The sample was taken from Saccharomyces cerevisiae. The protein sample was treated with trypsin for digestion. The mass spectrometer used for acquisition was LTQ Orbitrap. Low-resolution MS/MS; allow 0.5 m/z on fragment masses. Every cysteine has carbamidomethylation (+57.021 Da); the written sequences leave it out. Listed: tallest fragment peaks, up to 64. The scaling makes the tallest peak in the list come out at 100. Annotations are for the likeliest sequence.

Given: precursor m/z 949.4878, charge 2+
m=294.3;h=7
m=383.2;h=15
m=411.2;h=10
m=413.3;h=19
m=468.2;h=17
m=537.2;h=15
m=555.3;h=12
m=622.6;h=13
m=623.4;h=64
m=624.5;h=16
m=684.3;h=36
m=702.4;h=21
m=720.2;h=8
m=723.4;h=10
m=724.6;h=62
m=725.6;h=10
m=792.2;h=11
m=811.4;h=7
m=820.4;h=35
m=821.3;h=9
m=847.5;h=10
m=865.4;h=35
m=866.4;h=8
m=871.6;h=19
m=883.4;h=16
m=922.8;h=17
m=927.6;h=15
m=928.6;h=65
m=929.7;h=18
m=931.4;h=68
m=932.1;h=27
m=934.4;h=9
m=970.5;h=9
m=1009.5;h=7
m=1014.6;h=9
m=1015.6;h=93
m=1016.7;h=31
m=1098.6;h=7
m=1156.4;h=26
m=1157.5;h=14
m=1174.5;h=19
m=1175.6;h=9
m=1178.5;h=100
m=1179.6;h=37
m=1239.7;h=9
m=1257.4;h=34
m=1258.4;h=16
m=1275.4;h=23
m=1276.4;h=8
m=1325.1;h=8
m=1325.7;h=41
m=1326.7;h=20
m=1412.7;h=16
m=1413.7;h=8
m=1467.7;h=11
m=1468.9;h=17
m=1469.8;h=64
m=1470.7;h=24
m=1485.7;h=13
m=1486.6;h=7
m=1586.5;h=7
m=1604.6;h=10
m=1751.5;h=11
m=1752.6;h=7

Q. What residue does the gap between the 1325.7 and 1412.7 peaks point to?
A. The peaks are 87.0 apart, matching serine (S) with residue mass 87.0.

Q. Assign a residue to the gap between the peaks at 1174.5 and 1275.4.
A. The difference is 100.9, which corresponds to threonine (T), residue mass 101.0.

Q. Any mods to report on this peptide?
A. Yes, it has a heavy SILAC label on K17.

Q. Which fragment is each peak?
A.
- y3, 413.3
- y5, 623.4
- y6, 724.6
- y7, 871.6
- y8, 928.6
- y9, 1015.6
- y10, 1178.5
- y11, 1325.7
- y12, 1412.7
- y13, 1469.8
- y14²⁺, 792.2
- y15²⁺, 820.4
- b7, 720.2
- b8, 883.4
- b9, 970.5
- b11, 1174.5
- b12, 1275.4
- b14, 1485.7
- y15-H2O²⁺, 811.4
- b4-H2O, 411.2
- b5-H2O, 468.2
- b6-H2O, 555.3
- b7-H2O, 702.4
- b8-H2O, 865.4
- b10-H2O, 1009.5
- b11-H2O, 1156.4
- b14-H2O, 1467.7
- y5 M+1, 624.5
- y6 M+1, 725.6
- b8-H2O M+1, 866.4
- y8 M+1, 929.7
- y9 M+1, 1016.7
- b11-H2O M+1, 1157.5
- b11 M+1, 1175.6
- y10 M+1, 1179.6
- b12 M+1, 1276.4
- y11 M+1, 1326.7
- y12 M+1, 1413.7
- y13 M+1, 1470.7
- b14 M+1, 1486.6

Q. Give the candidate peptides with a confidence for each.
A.
#1 EEGIGSFYSGFTPILFK(+6) (confidence 99%)

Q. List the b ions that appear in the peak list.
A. b7, b8, b9, b11, b12 and b14.

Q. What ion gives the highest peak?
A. You are looking at y10 at m/z 1178.5, which corresponds to the last 10 residues (YSGFTPILFK), charge 1+.